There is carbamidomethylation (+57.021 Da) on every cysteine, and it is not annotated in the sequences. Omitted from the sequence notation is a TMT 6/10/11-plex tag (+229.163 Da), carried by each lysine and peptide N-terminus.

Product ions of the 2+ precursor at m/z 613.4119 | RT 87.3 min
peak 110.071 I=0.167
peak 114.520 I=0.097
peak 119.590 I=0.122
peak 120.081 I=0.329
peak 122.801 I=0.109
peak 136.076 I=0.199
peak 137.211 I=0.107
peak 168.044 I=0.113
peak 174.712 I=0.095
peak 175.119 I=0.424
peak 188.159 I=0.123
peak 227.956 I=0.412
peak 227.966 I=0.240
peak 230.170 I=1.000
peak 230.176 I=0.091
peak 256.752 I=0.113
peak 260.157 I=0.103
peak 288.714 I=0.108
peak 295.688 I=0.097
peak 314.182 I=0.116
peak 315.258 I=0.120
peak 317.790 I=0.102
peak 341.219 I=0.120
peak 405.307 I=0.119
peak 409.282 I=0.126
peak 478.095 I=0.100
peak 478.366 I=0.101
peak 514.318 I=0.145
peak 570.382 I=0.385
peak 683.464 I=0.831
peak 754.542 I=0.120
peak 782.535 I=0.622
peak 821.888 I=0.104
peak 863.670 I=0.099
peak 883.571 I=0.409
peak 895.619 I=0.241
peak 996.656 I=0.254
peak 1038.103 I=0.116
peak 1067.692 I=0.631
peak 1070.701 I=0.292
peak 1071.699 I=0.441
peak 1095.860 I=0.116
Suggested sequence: LGGLLVIVGR [almost certain]
Modified residues: only the fixed ones
Theoretical neutral mass: 1224.8121 Da
Source protein: LD44221p (CG11005, Q8SX57)
Residues: 29-38
Protein's organism: Drosophila melanogaster
Residues whose order the peaks leave open: G2-L4, V8-G9
What each peak is:
y1: 175.119
tag ion: 230.170
y3-NH3: 314.182
a1: 315.258
int. GGLL: 341.219
b4: 570.382
b5: 683.464
a6: 754.542
b6: 782.535
y9: 883.571
b7: 895.619

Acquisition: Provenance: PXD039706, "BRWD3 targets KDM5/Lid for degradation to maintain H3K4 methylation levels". Organism(s): Drosophila melanogaster. Experimental condition: material: embryos; time: 18-24 h after egg laying; extract: anti-HA immunoprecipitation; mixed conditions: BRWD3-HA IP and Oregon-R control IP, 3 replicates each. Peptides were produced with trypsin as the protease. MS instrument: Orbitrap Fusion | fragmentation: HCD.